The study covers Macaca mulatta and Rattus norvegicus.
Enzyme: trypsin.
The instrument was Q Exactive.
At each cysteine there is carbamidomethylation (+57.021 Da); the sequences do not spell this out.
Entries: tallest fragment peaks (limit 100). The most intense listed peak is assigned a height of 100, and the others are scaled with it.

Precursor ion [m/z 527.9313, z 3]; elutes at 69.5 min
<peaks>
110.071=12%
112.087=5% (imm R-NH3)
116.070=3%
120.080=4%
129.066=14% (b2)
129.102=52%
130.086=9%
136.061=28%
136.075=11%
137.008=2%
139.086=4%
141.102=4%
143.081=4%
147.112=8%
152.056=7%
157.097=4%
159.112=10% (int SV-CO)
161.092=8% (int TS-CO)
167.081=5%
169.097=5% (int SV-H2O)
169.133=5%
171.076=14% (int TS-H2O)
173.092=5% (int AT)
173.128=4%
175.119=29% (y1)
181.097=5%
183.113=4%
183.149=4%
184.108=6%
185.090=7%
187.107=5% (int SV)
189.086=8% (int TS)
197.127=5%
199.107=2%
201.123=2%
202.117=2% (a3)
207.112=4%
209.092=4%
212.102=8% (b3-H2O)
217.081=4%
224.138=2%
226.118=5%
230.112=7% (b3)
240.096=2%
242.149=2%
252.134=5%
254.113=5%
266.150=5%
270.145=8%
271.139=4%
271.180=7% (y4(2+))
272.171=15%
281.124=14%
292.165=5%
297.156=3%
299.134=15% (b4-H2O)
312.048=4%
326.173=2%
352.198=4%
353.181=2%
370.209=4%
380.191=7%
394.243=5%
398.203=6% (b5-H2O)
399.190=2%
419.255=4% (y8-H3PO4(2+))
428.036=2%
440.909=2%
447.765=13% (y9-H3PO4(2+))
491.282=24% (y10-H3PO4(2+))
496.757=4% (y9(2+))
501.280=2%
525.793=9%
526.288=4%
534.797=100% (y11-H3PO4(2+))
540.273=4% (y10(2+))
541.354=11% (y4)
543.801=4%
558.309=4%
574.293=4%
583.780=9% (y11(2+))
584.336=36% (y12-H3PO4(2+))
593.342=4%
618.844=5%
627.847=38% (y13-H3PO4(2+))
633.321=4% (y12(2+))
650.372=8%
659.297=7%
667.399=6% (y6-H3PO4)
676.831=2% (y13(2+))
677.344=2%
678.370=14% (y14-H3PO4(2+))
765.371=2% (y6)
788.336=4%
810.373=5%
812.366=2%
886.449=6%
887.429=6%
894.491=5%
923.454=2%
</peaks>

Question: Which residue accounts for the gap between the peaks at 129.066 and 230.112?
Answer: A difference of 101.046 is observed; it matches threonine (T), residue mass 101.048.

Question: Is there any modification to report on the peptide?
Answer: Yes, specifically phosphorylation on S12.

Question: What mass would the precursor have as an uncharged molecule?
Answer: 1580.772 Da, where the mass equals 3 times (m/z − 1.00728).

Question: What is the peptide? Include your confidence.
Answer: GATSVSSGGLGS[+79.9663]PLRR, probability 0.99

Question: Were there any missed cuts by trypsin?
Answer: Yes: after R15 (1 in all).

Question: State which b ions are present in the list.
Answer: b2 and b3.

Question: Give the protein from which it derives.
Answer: MAP7 domain-containing protein 2 (Map7d2, D4A4L4, Rattus norvegicus), residues 288 to 303.

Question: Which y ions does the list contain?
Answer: y1, y4, y6, y9, y10, y11, y12 and y13.